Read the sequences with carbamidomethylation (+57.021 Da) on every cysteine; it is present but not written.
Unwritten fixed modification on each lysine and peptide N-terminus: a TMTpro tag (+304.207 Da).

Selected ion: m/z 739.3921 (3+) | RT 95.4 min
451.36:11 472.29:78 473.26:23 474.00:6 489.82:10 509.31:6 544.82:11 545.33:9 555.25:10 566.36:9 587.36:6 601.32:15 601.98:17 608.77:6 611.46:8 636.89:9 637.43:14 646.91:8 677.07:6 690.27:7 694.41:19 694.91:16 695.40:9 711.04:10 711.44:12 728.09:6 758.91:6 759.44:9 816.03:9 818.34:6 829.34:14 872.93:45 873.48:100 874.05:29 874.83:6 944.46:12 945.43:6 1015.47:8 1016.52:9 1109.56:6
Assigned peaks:
- 472.29: y(4)
- 473.26: y(4) M+1
- 474.00: b(5)(2+)
- 509.31: b(6)(2+)
- 544.82: b(7)(2+)
- 587.36: y(5)
- 601.32: b(8)(2+)
- 636.89: b(9)(2+)
- 694.41: b(10)(2+)
- 728.09: y(14)(2+)
- 758.91: b(11)(2+)
- 829.34: y(7)
- 872.93: b(13)(2+)
- 944.46: y(8)
- 945.43: y(8) M+1
- 1015.47: y(9)
Peptide candidates:
#1 RDWLAAALADELDPAER: 99%
Formula: C91[13C]7H155N25[15N]2O31
Monoisotopic mass: 2215.1558 Da
Mass error: -0.6 ppm
Source protein: Transcriptional regulator, MarR family (KY5_0342c, A0A291Q0U7)
Location: 119-135
Organism: Streptomyces formicae
Order not fixed by the main ion series: R1-W3, L4-A5, P14-R17

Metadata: Sample species: Streptomyces formicae. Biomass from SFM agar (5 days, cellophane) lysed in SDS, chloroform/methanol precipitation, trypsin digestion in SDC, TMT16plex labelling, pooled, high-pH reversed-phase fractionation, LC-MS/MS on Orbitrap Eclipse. Experimental condition: material: whole-cell biomass; medium: SFM agar; time: 5 days growth. Enzymatic digestion was performed using trypsin. Acquisition details: instrument Orbitrap Eclipse, fragmentation CID. Fragment masses are of low resolution, good to about 0.5 m/z.